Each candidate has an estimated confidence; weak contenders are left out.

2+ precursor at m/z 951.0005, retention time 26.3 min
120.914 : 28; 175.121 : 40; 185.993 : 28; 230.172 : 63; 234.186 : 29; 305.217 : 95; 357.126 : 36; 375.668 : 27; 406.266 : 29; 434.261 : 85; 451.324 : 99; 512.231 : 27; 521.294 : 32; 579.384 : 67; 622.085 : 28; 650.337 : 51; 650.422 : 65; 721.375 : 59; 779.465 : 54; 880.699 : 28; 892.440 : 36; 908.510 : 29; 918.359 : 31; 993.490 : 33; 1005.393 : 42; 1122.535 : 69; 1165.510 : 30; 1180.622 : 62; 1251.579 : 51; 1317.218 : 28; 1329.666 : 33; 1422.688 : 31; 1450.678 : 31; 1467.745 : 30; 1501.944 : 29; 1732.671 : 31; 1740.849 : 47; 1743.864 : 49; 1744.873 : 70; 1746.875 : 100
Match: [+304.2071]-ESEAGNTEEAQK[+304.2071]
Assignment confidence: very high, 99%
Elemental formula: C66[13C]14H131N17[15N]4O31 | Precursor error: +10.2 ppm | Share of listed intensity explained: 55% | Backbone bonds with an ion: 10 of 11 | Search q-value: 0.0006 | Protein match: Protein FAM114A2 (Fam114a2, Q8VE88) | Residues: 353-364 | Measured neutral mass: 1899.986 Da | Order taken from the database: G5-N6
Peak assignments: whole tag (305.217), a1 (406.266), b1 (434.261), y1 (451.324), b2 (521.294), y2 (579.384), b3 (650.337), y3 (650.422), b4 (721.375), y4 (779.465), b6 (892.440), y5 (908.510), b7 (993.490), b8 (1122.535), y8 (1180.622), b9 (1251.579), a11 (1422.688), b11 (1450.678), y11 (1467.745)

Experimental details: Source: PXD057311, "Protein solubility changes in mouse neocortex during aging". Organism: Mus musculus. Neocortex tissue fractions run on short gels, in-gel trypsin digestion, TMT 18-plex labelling, pooling, basic pH reverse phase fractionation, nano C18 LC-MS/MS (90 min gradient) in data-dependent HCD mode on an Orbitrap. Conditions of this sample: run type: fraction series; material: neocortex; fraction: basic pH fraction 20. The protease used was trypsin. Mass spectrometer: Orbitrap Exploris 480. Fragmentation method: HCD.